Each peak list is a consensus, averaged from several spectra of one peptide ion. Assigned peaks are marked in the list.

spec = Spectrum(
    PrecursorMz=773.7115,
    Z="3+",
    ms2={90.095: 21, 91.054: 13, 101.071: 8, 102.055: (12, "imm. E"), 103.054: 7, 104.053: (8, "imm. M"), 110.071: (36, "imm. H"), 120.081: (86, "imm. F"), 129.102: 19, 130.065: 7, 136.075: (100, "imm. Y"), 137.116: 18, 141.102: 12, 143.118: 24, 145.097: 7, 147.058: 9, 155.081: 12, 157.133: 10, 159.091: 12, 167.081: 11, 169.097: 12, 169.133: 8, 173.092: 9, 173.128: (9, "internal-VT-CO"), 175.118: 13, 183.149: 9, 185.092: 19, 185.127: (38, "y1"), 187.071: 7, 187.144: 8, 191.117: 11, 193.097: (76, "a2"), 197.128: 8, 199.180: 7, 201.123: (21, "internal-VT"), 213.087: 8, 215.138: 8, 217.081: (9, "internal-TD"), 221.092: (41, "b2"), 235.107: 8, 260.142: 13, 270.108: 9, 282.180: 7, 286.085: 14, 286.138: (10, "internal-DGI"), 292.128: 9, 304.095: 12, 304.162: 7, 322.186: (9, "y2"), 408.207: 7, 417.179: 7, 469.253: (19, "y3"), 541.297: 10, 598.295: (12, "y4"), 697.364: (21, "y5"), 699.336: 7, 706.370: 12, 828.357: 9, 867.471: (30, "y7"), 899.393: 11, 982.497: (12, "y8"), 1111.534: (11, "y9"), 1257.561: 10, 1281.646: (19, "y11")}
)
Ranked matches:
1. GYVTDIEM[+15.9949]IGIEDGIVEFHR[+10.0083], 0.99
Modified residues: oxidation on M8 and a heavy SILAC label on R20
Molecular formula: C96[13C]6H157N21[15N]4O34S
Bond coverage: 10 of 19
Residues whose order the peaks leave open: G1-Y2, V3-I9, G10-I11, G14-I15

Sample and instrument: Organism(s): Escherichia coli. The technique used to fragment the peptides was HCD.